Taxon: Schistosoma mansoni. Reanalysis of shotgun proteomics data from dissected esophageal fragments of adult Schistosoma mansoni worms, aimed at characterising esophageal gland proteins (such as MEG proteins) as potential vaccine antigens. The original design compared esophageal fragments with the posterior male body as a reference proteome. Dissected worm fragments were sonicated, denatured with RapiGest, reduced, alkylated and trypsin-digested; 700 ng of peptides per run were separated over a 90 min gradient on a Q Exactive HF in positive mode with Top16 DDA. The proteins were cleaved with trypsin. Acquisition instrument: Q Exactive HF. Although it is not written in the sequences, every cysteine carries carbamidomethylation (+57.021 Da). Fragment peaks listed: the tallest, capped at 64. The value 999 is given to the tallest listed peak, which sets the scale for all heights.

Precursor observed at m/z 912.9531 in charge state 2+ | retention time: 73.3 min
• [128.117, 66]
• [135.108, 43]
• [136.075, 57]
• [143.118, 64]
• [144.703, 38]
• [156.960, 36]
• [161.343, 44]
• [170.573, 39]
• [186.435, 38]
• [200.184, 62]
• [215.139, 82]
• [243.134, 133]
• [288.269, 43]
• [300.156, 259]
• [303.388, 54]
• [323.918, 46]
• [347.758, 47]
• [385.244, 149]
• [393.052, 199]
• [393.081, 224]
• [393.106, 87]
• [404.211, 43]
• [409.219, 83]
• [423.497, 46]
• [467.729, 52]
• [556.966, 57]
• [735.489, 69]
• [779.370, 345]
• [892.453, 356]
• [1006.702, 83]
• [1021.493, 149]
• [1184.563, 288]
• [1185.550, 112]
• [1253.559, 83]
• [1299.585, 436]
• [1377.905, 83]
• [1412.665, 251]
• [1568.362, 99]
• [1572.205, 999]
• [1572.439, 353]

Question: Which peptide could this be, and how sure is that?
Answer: LEGILDYELPSADSFR
ID confidence: secure, 99%

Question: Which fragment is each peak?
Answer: 136.075 = imm(Y), 215.139 = a2, 243.134 = b2, 300.156 = b3, 409.219 = y3, 779.370 = y7, 892.453 = y8, 1021.493 = y9, 1184.563 = y10, 1299.585 = y11, 1412.665 = y12

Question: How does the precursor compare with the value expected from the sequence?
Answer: That is an error of -1.4 ppm, since the calculated m/z is 912.9543.

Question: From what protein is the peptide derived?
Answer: Pre-mRNA-splicing factor SYF2 (G4VCS4), residues 173 to 188.

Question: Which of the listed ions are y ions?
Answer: y3, y7, y8, y9, y10, y11 and y12.